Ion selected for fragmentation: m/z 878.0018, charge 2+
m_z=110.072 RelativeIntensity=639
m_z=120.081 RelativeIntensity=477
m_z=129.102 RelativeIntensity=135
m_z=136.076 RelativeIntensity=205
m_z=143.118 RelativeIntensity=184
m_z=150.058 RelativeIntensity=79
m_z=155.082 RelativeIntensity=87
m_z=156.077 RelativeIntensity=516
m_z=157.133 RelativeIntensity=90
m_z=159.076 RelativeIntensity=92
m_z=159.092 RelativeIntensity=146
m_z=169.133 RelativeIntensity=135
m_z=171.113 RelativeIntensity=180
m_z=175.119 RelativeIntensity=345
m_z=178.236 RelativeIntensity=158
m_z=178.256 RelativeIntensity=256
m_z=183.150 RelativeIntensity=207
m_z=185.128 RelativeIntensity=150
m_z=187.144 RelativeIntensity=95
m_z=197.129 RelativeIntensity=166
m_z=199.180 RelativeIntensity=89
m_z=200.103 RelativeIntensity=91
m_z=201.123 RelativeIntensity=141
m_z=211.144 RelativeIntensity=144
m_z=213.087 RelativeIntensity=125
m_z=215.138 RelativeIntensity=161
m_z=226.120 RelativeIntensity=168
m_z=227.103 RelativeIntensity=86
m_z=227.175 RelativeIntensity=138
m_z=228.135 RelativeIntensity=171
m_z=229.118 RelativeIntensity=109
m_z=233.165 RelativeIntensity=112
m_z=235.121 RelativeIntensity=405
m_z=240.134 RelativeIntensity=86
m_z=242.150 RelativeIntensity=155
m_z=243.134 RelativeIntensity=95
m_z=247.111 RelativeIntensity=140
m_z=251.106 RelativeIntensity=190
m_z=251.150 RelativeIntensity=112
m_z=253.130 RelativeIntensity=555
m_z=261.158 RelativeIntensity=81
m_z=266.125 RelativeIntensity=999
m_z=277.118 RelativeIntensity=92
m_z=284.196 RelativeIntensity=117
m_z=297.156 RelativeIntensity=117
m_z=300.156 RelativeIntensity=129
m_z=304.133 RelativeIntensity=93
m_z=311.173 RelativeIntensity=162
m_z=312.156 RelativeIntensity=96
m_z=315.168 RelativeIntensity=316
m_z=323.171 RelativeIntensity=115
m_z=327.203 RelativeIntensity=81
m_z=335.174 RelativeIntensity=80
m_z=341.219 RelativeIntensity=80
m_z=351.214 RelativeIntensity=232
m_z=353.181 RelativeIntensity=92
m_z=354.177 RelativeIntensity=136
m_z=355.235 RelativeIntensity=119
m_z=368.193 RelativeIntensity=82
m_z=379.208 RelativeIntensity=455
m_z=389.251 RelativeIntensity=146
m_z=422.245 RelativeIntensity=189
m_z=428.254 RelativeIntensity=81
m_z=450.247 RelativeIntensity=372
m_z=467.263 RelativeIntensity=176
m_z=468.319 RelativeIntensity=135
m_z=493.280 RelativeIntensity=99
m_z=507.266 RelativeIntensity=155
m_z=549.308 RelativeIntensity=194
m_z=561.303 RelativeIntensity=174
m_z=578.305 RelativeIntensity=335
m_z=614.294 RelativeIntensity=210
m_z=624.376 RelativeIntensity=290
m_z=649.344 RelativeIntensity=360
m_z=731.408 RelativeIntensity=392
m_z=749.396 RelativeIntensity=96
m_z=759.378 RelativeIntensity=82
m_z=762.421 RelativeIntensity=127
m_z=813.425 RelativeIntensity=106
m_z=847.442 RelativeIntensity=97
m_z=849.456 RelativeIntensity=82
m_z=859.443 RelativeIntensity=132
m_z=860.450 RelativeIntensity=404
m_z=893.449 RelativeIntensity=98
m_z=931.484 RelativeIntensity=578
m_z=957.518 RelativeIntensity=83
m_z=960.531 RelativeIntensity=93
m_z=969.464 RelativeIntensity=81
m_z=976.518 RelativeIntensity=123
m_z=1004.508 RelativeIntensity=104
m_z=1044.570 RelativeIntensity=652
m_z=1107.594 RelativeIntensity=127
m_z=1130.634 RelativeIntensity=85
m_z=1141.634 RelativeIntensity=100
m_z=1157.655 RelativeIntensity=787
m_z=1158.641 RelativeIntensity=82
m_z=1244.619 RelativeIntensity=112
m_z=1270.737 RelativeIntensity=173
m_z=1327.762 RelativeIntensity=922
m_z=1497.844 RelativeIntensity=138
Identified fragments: {"b2": 159.076, "y1": 175.119, "int AVG": 228.135, "b3-H2O": 240.134, "int IGI": 284.196, "b4-H2O": 297.156, "int EGI": 300.156, "b4": 315.168, "int VGIG": 327.203, "int AVGI": 341.219, "y3": 389.251, "b5": 428.254, "b6-H2O": 467.263, "y5": 561.303, "y7": 731.408, "y8": 860.450, "y9": 931.484, "y10": 1044.570, "y11": 1157.655, "y12": 1270.737, "y13": 1327.762}
Putative peptide: SAVGIGILLAEGIGDTIR - 99%
Mods: none
Elemental formula: C77H135N21O25
Bonds covered: 12 of 17
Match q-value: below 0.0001
Observed mass: 1753.989 Da

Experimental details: Source organism: Moorella thermoacetica ATCC 39073. Sample details: strain: ATCC 39073. The peptides come from proteins digested with trypsin. How were the spectra acquired? On Orbitrap Fusion Lumos, using HCD.